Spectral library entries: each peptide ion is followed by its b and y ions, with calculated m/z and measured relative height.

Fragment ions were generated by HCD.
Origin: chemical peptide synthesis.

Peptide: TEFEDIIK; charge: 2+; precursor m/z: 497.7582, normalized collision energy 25
147.1128 5 y(1)
231.0975 55 b(2)
260.1969 5 y(2)
309.1789 1 y(5)(2+)
373.2809 3 y(3)
378.1660 2 b(3)
382.7131 4 y(6)(2+)
447.2344 1 y(7)(2+)
488.3079 6 y(4)
507.2086 1 b(4)
617.3505 12 y(5)
622.2355 1 b(5)
735.3196 1 b(6)
764.4189 100 y(6)
848.4036 1 b(7)
893.4615 8 y(7)

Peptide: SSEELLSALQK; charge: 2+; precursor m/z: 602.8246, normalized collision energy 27
147.1128 12 y(1)
175.0713 20 b(2)
275.1714 13 y(2)
304.1139 12 b(3)
330.2080 1 y(6)(2+)
386.7500 2 y(7)(2+)
388.2554 12 y(3)
433.1565 30 b(4)
459.2926 21 y(4)
515.7926 3 y(9)(2+)
546.2406 20 b(5)
546.3246 90 y(5)
559.3086 2 y(10)(2+)
659.4086 100 y(6)
746.3567 2 b(7)
772.4927 60 y(7)
817.3938 2 b(8)
901.5353 48 y(8)
930.4778 2 b(9)
1030.5779 26 y(9)
1117.6100 2 y(10)

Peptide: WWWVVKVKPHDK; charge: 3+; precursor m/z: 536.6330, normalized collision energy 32
147.1128 21 y(1)
262.1397 17 y(2)
362.2110 6 y(6)(2+)
373.1659 32 b(2)
399.1987 9 y(3)
426.2585 12 y(7)(2+)
475.7927 23 y(8)(2+)
496.2514 63 y(4)
525.3269 23 y(9)(2+)
559.2452 5 b(3)
618.3666 100 y(10)(2+)
624.3464 25 y(5)
711.4062 68 y(11)(2+)
723.4148 34 y(6)
731.3931 37 b(11)(2+)
851.5098 26 y(7)
950.5782 29 y(8)
1049.6466 12 y(9)

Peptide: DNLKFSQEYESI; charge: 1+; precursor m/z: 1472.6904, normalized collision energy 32
219.1339 3 y(2)
230.0771 100 b(2)
343.1612 56 b(3)
471.2562 16 b(4)
618.3246 86 b(5)
705.3566 32 b(6)
833.4152 15 b(7)
962.4578 16 b(8)
1125.5211 13 b(9)
1130.5364 15 y(9)
1254.5637 10 b(10)
1341.5957 6 b(11)

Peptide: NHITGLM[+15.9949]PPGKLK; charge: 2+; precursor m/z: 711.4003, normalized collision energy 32
147.1128 15 y(1)
252.1091 100 b(2)
365.1932 57 b(3)
581.8055 11 b(11)(2+)
639.4188 71 y(6)
956.5598 9 y(9)
1057.6074 50 y(10)
1170.6915 13 y(11)

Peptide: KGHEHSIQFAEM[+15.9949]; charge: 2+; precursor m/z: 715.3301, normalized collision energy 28
166.0532 100 y(1)
295.0958 17 y(2)
323.1826 4 b(3)
366.1329 9 y(3)
452.2252 4 b(4)
459.2330 13 b(8)(2+)
513.2014 15 y(4)
532.7672 15 b(9)(2+)
568.2858 30 b(10)(2+)
589.2841 11 b(5)
632.8071 62 b(11)(2+)
676.3162 5 b(6)
789.4002 16 b(7)
917.4588 22 b(8)
1064.5272 18 b(9)
1135.5643 23 b(10)
1264.6069 14 b(11)

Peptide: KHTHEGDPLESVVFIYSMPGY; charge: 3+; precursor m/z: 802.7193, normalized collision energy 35
182.0812 9 y(1)
239.1026 7 y(2)
266.1612 1 b(2)
336.1554 100 y(3)
367.2088 1 b(3)
403.1830 1 b(7)(2+)
451.7094 1 b(8)(2+)
467.1959 3 y(4)
504.2677 1 b(4)
508.2514 3 b(9)(2+)
572.7727 4 b(10)(2+)
616.2888 11 b(11)(2+)
633.3104 1 b(5)
665.8229 12 b(12)(2+)
690.3318 1 b(6)
715.3572 23 b(13)(2+)
788.8914 20 b(14)(2+)
805.3588 7 b(7)
845.4334 9 b(15)(2+)
926.9650 2 b(16)(2+)
970.4811 2 b(17)(2+)
1015.4955 1 b(9)
1144.5382 1 b(10)
1231.5702 1 b(11)
1330.6385 1 b(12)
1429.7070 1 b(13)

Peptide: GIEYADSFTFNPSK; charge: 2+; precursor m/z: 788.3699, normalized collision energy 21
147.1128 6 y(1)
171.1128 67 b(2)
234.1448 6 y(2)
300.1554 75 b(3)
331.1976 100 y(3)
445.2405 44 y(4)
463.2187 26 b(4)
464.2322 2 y(8)(2+)
521.7457 1 y(9)(2+)
534.2559 41 b(5)
557.2642 2 y(10)(2+)
592.3090 25 y(5)
638.7958 19 y(11)(2+)
649.2828 16 b(6)
693.3566 49 y(6)
703.3171 48 y(12)(2+)
736.3148 13 b(7)
759.8592 2 y(13)(2+)
840.4250 34 y(7)
883.3832 11 b(8)
927.4570 40 y(8)
984.4309 7 b(9)
1042.4840 93 y(9)
1113.5211 85 y(10)
1131.4993 7 b(10)
1245.5422 18 b(11)
1276.5845 64 y(11)
1342.5950 1 b(12)
1405.6271 21 y(12)
1429.6271 2 b(13)

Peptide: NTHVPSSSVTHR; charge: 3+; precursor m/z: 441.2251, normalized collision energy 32
156.5926 4 y(2)(2+)
175.1190 29 y(1)
207.1164 11 y(3)(2+)
216.0979 2 b(2)
256.6506 5 y(4)(2+)
300.1666 5 y(5)(2+)
312.1779 19 y(2)
343.6826 3 y(6)(2+)
353.1568 32 b(3)
413.2256 100 y(3)
435.7250 14 y(8)(2+)
452.2252 47 b(4)
512.2939 30 y(4)
549.2780 2 b(5)
599.3260 21 y(5)
636.3100 3 b(6)
686.3580 15 y(6)
723.3420 2 b(7)
773.3900 12 y(7)
810.3741 4 b(8)
870.4428 18 y(8)

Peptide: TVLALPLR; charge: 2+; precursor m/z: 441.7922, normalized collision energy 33
175.1190 6 y(1)
201.1234 37 b(2)
249.6736 2 y(4)(2+)
288.2030 1 y(2)
314.2074 8 b(3)
341.7342 1 y(6)(2+)
385.2558 21 y(3)
498.3398 20 y(4)
569.3770 43 y(5)
682.4610 100 y(6)
781.5294 1 y(7)

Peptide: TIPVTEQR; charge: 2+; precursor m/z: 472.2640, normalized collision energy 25
175.1190 1 y(1)
215.1390 12 b(2)
303.1775 2 y(2)
365.1981 100 y(6)(2+)
432.2201 1 y(3)
533.2678 11 y(4)
632.3362 3 y(5)
729.3890 40 y(6)